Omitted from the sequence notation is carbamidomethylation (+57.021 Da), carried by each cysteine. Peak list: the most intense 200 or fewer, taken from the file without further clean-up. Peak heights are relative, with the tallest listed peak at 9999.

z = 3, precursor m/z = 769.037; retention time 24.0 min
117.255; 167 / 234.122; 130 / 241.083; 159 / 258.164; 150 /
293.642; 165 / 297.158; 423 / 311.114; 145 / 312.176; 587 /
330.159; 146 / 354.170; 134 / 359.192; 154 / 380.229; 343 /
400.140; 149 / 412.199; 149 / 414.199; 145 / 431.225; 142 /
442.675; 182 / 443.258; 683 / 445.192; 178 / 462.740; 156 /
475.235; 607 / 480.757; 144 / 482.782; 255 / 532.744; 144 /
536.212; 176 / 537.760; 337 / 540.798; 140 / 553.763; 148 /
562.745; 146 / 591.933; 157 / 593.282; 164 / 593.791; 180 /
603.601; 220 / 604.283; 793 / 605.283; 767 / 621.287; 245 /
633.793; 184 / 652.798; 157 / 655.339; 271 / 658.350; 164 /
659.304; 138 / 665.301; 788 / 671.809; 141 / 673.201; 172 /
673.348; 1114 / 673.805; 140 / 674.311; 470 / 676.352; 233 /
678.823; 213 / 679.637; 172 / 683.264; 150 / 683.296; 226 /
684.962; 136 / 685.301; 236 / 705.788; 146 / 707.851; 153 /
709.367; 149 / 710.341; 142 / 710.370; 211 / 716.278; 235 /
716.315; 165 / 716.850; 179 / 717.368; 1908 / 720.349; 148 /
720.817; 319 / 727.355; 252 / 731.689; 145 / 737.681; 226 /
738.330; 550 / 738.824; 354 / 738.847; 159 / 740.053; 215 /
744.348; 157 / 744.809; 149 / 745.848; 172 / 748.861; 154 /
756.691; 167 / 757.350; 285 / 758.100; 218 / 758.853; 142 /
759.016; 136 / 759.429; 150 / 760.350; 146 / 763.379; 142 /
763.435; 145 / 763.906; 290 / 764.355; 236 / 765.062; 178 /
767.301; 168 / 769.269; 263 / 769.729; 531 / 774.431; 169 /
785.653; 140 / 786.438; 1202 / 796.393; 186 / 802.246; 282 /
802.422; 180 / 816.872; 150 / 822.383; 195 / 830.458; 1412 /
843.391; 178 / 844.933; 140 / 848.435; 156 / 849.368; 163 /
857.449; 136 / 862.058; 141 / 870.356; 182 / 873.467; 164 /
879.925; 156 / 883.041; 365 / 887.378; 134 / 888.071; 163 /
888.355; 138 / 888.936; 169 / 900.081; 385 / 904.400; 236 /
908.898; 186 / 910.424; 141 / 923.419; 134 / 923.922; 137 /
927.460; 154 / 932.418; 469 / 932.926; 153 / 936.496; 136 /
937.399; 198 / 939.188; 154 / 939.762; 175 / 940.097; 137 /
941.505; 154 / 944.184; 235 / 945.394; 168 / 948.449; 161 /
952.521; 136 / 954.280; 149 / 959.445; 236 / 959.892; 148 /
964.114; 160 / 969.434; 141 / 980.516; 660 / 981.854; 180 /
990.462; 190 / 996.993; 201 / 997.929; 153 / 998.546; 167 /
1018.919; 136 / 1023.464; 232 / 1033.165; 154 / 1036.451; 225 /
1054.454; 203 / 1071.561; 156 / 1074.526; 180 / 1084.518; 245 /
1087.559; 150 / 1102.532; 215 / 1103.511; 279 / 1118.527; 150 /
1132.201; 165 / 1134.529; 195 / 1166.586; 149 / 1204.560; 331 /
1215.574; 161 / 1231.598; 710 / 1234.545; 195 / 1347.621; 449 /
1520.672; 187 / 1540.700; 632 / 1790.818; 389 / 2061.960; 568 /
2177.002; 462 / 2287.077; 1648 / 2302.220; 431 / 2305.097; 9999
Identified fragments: y2+ +HR (312.176) | y3+ +Y (475.235) | y4+ +E (604.283) | y5+ +L (717.368) | y5++ (359.192) | y6+ +L (830.458) | y8+ +DE (1074.526) | y8++ (537.760) | y10++ +NE (659.304) | y12++ +SD (760.350) | y13++ +I (816.872) | y18+ (2177.002) | b4+ (443.258) | b6+ +TE (673.348) | b7+ +I (786.438) | b8+ +S (873.467) | b10+ +DN (1102.532) | b11+ +E (1231.598) | b12++ +D (673.805) | b13++ +E (738.330) | y4-H2O++ (293.642) | y9-H2O++ (593.282) | y15-NH3++ (923.419) | y17-NH3++ (1023.464) | b6-H2O+ (655.339) | b10-H2O+ (1084.518) | b12-NH3++ (665.301) | prec+ (2305.097) | int(EISD) (445.192) | y15-NH3++ iso1 (923.922)
Possible sequences:
  KNSITEISDNEDELLEYHR (99%)
Share of listed intensity explained: 44%; Bonds covered: 14 of 18; Taxon: Mus musculus; Observed mass: 2304.089 Da; Order taken from the database: N2-I4, T5-E6, H18-R19

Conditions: Species sampled: Mus musculus. Sample conditions: material: bone marrow myeloma cells; treatment: immunoprecipitation with anti-YBX1 antibody; extract: YBX1 immunoprecipitate, in-gel trypsin digest. Enzyme: trypsin. Spectra from Q Exactive HF, fragmentation method CID.